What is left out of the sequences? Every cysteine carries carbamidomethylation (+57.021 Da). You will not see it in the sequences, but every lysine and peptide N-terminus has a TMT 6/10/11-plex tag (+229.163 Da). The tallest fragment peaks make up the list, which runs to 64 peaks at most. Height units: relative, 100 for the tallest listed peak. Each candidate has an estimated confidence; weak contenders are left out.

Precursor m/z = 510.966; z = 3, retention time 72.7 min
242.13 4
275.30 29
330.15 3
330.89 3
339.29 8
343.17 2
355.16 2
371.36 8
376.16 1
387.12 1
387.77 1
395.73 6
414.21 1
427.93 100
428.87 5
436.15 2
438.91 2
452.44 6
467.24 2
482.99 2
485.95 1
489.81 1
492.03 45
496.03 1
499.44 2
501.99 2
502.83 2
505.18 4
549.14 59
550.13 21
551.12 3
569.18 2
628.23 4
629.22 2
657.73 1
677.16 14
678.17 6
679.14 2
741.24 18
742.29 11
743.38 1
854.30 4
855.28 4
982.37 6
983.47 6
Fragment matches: 275.30 [y5 2+] | 339.29 [y6 2+] | 371.36 [b5 2+] | 395.73 [y7 2+] | 427.93 [b6 2+] | 452.44 [y8 2+] | 492.03 [b7 2+] | 549.14 [y5] | 550.13 [y5 isotope] | 628.23 [b4] | 629.22 [b4 isotope] | 677.16 [y6] | 678.17 [y6 isotope] | 741.24 [b5] | 742.29 [b5 isotope] | 854.30 [b6] | 982.37 [b7]
What it could be:
  IVGELLQPGGYR (prob. 0.99)
Mods: only the fixed ones | Explained intensity: 84% | Bonds covered: 4 of 11 | From protein: Squalene monooxygenase (Sqle, P52019) | Position in protein: 160-171 | Precursor neutral mass: 1529.876 Da

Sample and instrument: Biological source: Mus musculus. Digest: trypsin. Method used for fragmentation: CID. Fragments were measured at unit resolution, so match them within 0.5 m/z.